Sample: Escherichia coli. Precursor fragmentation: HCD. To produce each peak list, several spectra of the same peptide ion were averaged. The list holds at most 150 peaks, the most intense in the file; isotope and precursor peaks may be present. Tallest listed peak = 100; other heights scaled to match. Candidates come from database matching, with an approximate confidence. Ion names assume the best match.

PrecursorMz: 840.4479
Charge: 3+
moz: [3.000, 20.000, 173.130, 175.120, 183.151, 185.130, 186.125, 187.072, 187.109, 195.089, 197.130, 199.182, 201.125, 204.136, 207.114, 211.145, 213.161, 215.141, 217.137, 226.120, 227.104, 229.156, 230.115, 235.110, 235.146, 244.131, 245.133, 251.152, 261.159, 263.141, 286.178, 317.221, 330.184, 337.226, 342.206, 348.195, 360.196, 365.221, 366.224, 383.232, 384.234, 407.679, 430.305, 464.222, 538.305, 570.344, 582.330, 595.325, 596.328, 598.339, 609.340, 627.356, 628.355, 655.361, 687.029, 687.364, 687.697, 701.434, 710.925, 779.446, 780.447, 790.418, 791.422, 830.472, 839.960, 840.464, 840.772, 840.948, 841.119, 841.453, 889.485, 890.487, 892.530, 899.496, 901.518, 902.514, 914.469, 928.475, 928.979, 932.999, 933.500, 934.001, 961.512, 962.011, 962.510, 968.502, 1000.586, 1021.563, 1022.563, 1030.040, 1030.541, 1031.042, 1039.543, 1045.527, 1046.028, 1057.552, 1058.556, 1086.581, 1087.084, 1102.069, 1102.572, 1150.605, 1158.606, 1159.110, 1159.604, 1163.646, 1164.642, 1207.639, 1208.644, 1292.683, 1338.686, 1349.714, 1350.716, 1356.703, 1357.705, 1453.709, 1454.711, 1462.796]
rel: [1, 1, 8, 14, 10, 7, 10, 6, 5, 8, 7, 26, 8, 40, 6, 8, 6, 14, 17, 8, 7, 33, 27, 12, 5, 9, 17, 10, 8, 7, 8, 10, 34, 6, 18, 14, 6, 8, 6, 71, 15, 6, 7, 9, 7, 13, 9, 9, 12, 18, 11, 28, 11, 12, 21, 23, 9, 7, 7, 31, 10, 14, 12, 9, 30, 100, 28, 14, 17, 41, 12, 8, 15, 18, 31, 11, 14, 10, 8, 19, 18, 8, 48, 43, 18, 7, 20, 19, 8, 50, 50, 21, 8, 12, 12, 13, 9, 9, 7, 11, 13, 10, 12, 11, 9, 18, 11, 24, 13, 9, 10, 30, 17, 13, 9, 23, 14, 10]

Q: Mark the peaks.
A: 204.136 -> y_2, 317.221 -> y_3, 430.305 -> y_4, 701.434 -> y_6, 830.472 -> y_7, 901.518 -> y_8, 1000.586 -> y_9, 1163.646 -> y_10, 582.330 -> y_10^2, 1292.683 -> y_11, 1349.714 -> y_12, 1462.796 -> y_13, 932.999 -> y_17^2, 961.512 -> y_18^2, 1030.040 -> y_19^2, 1086.581 -> y_20^2, 791.422 -> y_22^3, 235.110 -> b_2, 348.195 -> b_3, 598.339 -> b_5, 655.361 -> b_6, 1057.552 -> b_10, 1356.703 -> b_13, 1045.527 -> b_19^2, 1102.069 -> b_20^2, 1158.606 -> b_21^2, 186.125 -> y_2-H2O, 187.109 -> y_2-NH3, 330.184 -> b_3-H2O, 968.502 -> b_9-H2O, 1039.543 -> b_10-H2O, 1338.686 -> b_13-H2O, 207.114 -> a_2, 570.344 -> a_5, 840.464 -> precursor^3, 173.130 -> internal SI-CO, 185.130 -> internal AL, 187.072 -> internal GE, 195.089 -> internal HG, 201.125 -> internal SI, 217.137 -> internal PF-CO, 235.146 -> internal YV-CO, 245.133 -> internal PF, 251.152 -> internal IH, 263.141 -> internal YV, 342.206 -> internal DLI, 902.514 -> y_8 iso1, 933.500 -> y_17^2 iso1, 934.001 -> y_17^2 iso2, 962.011 -> y_18^2 iso1, 962.510 -> y_18^2 iso2, 1030.541 -> y_19^2 iso1, 1031.042 -> y_19^2 iso2, 1046.028 -> b_19^2 iso1, 1058.556 -> b_10 iso1, 1087.084 -> y_20^2 iso1, 1102.572 -> b_20^2 iso1, 1159.110 -> b_21^2 iso1, 1159.604 -> b_21^2 iso2, 1164.642 -> y_10 iso1, 1350.716 -> y_12 iso1, 1357.705 -> b_13 iso1

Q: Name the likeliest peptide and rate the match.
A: FSIIHGPFSALGEYVAERDLIGK
Confidence: 99%